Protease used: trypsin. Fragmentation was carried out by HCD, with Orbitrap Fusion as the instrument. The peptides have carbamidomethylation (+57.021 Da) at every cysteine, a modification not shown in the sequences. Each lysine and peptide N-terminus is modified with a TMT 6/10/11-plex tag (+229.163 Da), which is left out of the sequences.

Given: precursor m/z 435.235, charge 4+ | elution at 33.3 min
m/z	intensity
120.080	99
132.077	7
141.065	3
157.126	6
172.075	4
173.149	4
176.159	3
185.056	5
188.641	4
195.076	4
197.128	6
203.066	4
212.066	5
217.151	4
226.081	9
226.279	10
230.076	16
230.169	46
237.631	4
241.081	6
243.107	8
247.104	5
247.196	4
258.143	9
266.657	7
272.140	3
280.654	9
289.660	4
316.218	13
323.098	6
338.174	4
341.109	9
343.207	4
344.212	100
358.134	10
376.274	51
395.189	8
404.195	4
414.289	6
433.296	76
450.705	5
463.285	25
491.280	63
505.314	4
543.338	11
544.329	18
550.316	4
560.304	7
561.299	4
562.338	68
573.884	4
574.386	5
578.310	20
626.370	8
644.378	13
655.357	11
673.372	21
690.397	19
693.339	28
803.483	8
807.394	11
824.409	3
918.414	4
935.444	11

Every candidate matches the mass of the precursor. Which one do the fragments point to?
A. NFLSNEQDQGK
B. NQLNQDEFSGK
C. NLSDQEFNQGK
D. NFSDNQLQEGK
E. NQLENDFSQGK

Answer: D

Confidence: almost certain
What each peak is:
120.080 imm(F)
185.056 internal-SD-H2O
188.641 y1^2+
203.066 internal-SD
217.151 y2^2+
230.076 internal-DN
230.169 tag ion
243.107 internal-NQ
316.218 a1
344.212 b1
358.134 internal-DNQ
376.274 y1
433.296 y2
463.285 a2
491.280 b2
544.329 y3-H2O
550.316 a3
560.304 b3-H2O
562.338 y3
578.310 b3
673.372 y4-NH3
690.397 y4
693.339 b4
803.483 y5
918.414 b6-NH3
935.444 b6